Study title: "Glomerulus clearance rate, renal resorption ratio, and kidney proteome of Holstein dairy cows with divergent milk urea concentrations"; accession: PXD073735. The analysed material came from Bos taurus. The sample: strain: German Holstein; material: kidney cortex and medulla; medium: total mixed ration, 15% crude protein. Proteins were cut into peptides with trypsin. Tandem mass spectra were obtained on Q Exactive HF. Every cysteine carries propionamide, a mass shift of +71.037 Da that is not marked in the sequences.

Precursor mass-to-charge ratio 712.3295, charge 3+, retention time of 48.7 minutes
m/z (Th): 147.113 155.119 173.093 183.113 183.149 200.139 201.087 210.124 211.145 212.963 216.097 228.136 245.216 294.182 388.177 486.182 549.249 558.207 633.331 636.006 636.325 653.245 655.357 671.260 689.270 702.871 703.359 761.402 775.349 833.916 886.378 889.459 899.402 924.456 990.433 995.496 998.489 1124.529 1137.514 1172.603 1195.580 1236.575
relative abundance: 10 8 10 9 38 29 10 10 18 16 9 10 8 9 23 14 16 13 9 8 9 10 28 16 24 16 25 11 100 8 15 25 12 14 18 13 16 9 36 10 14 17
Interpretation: EASDTGQPIVFSQPESDEAK
Probability correct: 0.90
Modifications: none | Calculated mass: 2133.9702 Da | Bonds covered: 8 of 19 | Protein match: NUBP iron-sulfur cluster assembly factor, mitochondrial (NUBPL, E1BE32) | Organism: Bos taurus | Measured neutral mass: 2133.967 Da | Order taken from the database: E1-A2, S3-Q7, P8-I9, S12-Q13, P14-E15, S16-A19
Explained peaks: 147.113 (y1) | 173.093 (a2) | 183.149 (PI-28 internal) | 200.139 (y2-18) | 201.087 (b2) | 211.145 (PI internal) | 216.097 (SQ internal) | 388.177 (y7^2) | 486.182 (b5-18) | 549.249 (y5) | 558.207 (PESDE internal) | 671.260 (b7-18) | 689.270 (b7) | 775.349 (y7) | 886.378 (y8-17) | 899.402 (b9) | 990.433 (y9) | 998.489 (b10) | 1137.514 (y10) | 1236.575 (y11)